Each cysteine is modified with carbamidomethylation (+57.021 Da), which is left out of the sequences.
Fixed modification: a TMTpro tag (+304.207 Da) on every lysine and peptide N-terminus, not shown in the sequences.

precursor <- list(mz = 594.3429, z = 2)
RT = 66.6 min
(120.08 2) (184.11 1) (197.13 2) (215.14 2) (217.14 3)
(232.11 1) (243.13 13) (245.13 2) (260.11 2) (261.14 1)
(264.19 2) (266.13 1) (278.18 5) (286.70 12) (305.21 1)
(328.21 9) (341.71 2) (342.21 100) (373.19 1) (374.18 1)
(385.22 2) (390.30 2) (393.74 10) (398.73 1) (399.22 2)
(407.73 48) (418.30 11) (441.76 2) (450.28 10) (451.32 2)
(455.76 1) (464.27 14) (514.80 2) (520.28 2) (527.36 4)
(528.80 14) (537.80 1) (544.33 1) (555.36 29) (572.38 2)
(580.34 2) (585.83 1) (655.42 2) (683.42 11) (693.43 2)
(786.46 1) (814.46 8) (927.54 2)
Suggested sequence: LHQMIEL (very strong, 98%)
Modifications: only the fixed ones | Chemical formula: C47[13C]7H91N11[15N]2O14S | Calculated monoisotopic mass: 1186.6705 Da | Taxon: Mus musculus | Order not fixed by the main ion series: none
Assigned peaks:
(120.08 2) [n/a] (184.11 1) [n/a] (197.13 2) [n/a] (215.14 2) [n/a] (217.14 3) [int MI-28]
(232.11 1) [int QM-28] (243.13 13) [y2-18] (245.13 2) [int MI] (260.11 2) [int QM] (261.14 1) [y2]
(264.19 2) [n/a] (266.13 1) [int HQ] (278.18 5) [n/a] (286.70 12) [n/a] (305.21 1) [whole tag]
(328.21 9) [n/a] (341.71 2) [n/a] (342.21 100) [n/a] (373.19 1) [int QMI] (374.18 1) [int MIE]
(385.22 2) [n/a] (390.30 2) [a1] (393.74 10) [n/a] (398.73 1) [b4-18^2] (399.22 2) [b4-17^2]
(407.73 48) [b4^2] (418.30 11) [b1] (441.76 2) [n/a] (450.28 10) [n/a] (451.32 2) [n/a]
(455.76 1) [b5-17^2] (464.27 14) [b5^2] (514.80 2) [n/a] (520.28 2) [b6-17^2] (527.36 4) [a2]
(528.80 14) [b6^2] (537.80 1) [n/a] (544.33 1) [n/a] (555.36 29) [b2] (572.38 2) [n/a]
(580.34 2) [n/a] (585.83 1) [parent-17^2] (655.42 2) [a3] (683.42 11) [b3] (693.43 2) [n/a]
(786.46 1) [a4] (814.46 8) [b4] (927.54 2) [b5]

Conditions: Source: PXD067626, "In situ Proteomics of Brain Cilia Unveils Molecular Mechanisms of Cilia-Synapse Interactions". The sample derives from Mus musculus. Experimental condition: extract: streptavidin-enriched biotinylated proteins; fraction: fraction 6. Enzyme used for proteolysis: trypsin. The experiment used HCD for fragmentation.